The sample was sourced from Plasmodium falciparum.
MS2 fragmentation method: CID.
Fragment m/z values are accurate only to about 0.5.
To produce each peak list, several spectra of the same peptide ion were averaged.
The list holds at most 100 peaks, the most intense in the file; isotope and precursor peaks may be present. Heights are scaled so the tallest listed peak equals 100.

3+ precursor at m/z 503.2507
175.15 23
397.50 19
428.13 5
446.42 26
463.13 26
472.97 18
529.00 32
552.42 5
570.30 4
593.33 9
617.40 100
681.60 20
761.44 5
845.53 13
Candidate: RKS[+79.9663]NPNNEISLR
Certainty: 80%
Lower-ranked matches: RKSNPNNEIS[+79.9663]LR (10%)
The doubt is over which residue is modified.
Fragment assignments (best match): y1 at 175.15, y5 at 617.40, y7 at 845.53, y9 2+ at 529.00, b7 2+ at 446.42, b7-H3PO4 2+ at 397.50, y8-H2O 2+ or y8-NH3 2+ at 463.13